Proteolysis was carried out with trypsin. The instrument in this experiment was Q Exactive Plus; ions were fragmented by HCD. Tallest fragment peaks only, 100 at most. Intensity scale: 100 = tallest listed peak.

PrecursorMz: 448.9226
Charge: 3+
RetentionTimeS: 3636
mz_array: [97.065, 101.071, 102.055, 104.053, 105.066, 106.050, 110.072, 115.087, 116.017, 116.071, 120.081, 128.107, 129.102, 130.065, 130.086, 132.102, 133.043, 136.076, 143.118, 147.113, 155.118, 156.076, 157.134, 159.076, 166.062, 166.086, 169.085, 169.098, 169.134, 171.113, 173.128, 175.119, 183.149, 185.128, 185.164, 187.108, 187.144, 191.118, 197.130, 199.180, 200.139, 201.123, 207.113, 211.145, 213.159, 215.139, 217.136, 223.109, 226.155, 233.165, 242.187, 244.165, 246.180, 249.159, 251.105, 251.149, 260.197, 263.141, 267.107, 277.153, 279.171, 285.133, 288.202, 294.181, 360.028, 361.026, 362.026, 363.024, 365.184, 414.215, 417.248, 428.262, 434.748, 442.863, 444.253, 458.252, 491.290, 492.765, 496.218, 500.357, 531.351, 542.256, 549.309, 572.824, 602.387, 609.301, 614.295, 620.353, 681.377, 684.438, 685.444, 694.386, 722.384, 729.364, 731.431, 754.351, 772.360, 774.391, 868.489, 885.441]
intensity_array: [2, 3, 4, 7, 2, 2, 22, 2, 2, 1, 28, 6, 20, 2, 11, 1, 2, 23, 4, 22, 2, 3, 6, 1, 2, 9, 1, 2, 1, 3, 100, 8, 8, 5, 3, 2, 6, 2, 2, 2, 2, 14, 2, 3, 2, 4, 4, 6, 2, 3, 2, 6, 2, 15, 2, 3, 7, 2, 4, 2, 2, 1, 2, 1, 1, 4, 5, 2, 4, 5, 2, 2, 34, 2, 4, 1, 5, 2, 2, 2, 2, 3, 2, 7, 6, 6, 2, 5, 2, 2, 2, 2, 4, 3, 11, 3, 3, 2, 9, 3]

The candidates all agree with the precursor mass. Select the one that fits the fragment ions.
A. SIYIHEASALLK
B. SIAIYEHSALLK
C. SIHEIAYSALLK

(A)

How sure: confident
Fragment ions:
y1	147.113
y2	260.197
y3^2	187.144
y5	531.351
y6	602.387
y7	731.431
y8	868.489
y8^2	434.748
y9^2	491.290
y10^2	572.824
b2	201.123
y1-H2O	129.102
y1-NH3	130.086
y2-H2O	242.187
y11-H2O^2	620.353
a2	173.128
int. AL-CO	157.134
int. AS	159.076
int. AL	185.128
int. IY-CO	249.159
int. IH	251.149
int. HE	267.107
int. IY	277.153
int. YIH	414.215
immonium E	102.055
immonium H	110.072
immonium Y	136.076